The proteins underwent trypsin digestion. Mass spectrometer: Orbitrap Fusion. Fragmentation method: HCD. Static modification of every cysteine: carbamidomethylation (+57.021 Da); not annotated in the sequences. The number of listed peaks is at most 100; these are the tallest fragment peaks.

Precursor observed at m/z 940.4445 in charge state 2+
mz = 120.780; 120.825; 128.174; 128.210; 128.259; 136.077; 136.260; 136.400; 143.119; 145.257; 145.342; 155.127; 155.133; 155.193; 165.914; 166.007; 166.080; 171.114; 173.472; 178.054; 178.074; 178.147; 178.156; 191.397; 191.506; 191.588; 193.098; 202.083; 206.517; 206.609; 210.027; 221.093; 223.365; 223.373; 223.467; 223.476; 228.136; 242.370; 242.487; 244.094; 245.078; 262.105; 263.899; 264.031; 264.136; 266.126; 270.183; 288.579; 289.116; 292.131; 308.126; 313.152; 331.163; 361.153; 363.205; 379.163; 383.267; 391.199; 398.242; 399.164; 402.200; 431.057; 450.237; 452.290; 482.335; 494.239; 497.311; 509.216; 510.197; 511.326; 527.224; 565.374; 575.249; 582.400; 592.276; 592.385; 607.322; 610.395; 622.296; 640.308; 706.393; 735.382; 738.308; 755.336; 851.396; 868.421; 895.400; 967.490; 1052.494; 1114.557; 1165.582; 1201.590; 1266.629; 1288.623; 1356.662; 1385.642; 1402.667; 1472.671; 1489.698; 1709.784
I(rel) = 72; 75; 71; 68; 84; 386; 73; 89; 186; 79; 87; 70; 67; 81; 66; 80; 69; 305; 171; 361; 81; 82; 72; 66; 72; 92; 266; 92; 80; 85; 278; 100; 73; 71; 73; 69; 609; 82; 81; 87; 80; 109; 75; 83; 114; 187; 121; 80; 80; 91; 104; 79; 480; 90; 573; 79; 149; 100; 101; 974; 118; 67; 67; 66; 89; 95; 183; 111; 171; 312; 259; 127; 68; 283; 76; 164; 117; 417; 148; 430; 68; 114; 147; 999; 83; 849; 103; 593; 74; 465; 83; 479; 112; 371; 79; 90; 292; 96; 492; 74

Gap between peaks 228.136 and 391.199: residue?
The step is 163.063; tyrosine (Y) has residue mass 163.063 and matches it.

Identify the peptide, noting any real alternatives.
VAGYSNSSFVIDLQHQD
P(correct): 99%

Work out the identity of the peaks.
y2 (262.105); y3 (399.164); y4 (527.224); y5 (640.308); y6 (755.336); y7 (868.421); y8 (967.490); y9 (1114.557); y10 (1201.590); y11 (1288.623); y12 (1402.667); y13 (1489.698); y15 (1709.784); b2 (171.114); b3 (228.136); b4 (391.199); b6 (592.276); y2-H2O (244.094); y2-NH3 (245.078); y4-H2O (509.216); y4-NH3 (510.197); y5-H2O (622.296); y6-NH3 (738.308); y7-NH3 (851.396); y12-NH3 (1385.642); y13-NH3 (1472.671); b6-NH3 (575.249); b9-H2O (895.400); a2 (143.119); a4 (363.205); internal GY-CO (193.098); internal SN (202.083); internal GY (221.093); internal QH (266.126); internal SNS (289.116); internal AGY (292.131); internal GYS (308.126); internal AGYS (379.163); internal DLQH (494.239); immonium Y (136.077)

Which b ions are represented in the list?
b2, b3, b4 and b6.

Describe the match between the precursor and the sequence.
Expected m/z 940.4447; deviation -0.2 ppm.

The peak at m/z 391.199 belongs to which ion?
The ion observed at m/z 391.199 is b4. It represents the first 4 residues (VAGY), charge 1+.

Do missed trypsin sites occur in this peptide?
Zero missed sites.